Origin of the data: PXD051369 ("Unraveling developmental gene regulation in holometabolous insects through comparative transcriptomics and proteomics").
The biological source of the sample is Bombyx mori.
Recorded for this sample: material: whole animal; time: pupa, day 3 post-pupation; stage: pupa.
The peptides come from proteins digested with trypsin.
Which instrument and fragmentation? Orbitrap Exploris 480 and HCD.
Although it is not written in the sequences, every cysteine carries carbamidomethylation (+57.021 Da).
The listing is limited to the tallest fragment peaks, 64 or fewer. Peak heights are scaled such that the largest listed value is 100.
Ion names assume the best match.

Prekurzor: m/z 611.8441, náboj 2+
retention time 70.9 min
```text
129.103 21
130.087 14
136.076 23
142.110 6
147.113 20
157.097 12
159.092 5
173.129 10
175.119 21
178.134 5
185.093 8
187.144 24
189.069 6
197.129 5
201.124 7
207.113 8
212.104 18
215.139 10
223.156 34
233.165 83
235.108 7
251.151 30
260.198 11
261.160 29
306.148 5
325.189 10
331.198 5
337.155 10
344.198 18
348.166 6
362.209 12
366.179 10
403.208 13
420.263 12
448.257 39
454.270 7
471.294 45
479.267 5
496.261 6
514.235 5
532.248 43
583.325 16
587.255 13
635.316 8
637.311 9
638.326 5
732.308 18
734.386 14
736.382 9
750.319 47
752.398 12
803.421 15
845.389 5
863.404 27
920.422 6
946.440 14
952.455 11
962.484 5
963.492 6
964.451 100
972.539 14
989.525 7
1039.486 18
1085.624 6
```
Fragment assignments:
147.113  y1
260.198  y2
471.294  y4
972.539  y9
1085.624  y10
251.151  b2
366.179  b3
479.267  b4
752.398  b7
963.492  b9
129.103  y1-H2O
130.087  y1-NH3
454.270  y4-NH3
348.166  b3-H2O
635.316  b6-H2O
734.386  b7-H2O
223.156  a2
325.189  int PNL
Rank 1: HLDLSSVPNLK, probability 0.99
Mods: none
Theoretical neutral mass: 1221.6717 Da
Precursor mass error: +1.6 ppm
Bonds covered: 7 of 10
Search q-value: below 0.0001
Species: Bombyx mori